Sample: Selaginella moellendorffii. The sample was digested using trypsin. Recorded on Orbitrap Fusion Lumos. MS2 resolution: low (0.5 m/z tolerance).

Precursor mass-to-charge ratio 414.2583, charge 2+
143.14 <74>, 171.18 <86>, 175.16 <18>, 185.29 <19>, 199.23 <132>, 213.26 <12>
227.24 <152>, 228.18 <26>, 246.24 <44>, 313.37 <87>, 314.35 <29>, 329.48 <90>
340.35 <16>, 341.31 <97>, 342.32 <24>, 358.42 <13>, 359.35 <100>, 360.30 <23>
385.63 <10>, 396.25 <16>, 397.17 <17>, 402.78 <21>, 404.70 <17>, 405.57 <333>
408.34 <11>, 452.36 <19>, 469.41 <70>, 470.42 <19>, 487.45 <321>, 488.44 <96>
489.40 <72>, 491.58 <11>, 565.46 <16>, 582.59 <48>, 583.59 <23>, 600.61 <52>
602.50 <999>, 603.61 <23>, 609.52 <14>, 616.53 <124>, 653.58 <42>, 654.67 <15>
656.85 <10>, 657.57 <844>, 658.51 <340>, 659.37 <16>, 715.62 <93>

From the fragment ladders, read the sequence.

Precursor m/z = 414.2583, charge = 2+, neutral mass = 826.502 Da.

y ladder as read from the C-terminus, with water plus a proton (19.018) as the base:
y2 246.24: +227.22 = maybe A + R, or K/Q + V, or L/I + N; order not shown
y3 359.35: +113.11 = L/I
y4 487.45: +128.10 = K/Q
y5 600.61: +113.16 = L/I
y6 657.57: +56.96 = G
Intact peptide (MH+) less the final y ion: 169.94 = maybe A + V, or G + L/I; order not shown

b series, reading in from the N-terminus, initial value a proton (1.007):
b2 171.18: +170.17 = maybe A + V, or G + L/I; order not shown
b(n) 469.41: +298.23 = residues not identified by this step
b(n) 653.58: +184.17 = maybe A + L/I, or P + S; order not shown
Delta (MH+ - H2O - last b): 155.92 = R

From b 653.58, y 246.24 and the neutral mass: 71.30 = A

Together the steps give [170.17 Da]GL(K/Q)LAR, with each open stretch written as its mass. I and L are not distinguished.

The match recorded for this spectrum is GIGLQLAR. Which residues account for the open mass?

Gap 170.17 -> GI (170.106)
Its calculated mass is 826.502 Da, and the precursor gives 826.502.

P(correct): 0.99
What each peak is: 143.14 a2 | 171.18 b2 | 246.24 y2 | 313.37 a4 | 329.48 y6++ | 341.31 b4 or y3-H2O | 359.35 y3 | 360.30 y3 M+1 | 405.57 prec-H2O++ | 469.41 b5 | 487.45 y4 | 488.44 y4 M+1 | 600.61 y5 | 653.58 b7 | 654.67 b7 M+1 | 657.57 y6 | 658.51 y6 M+1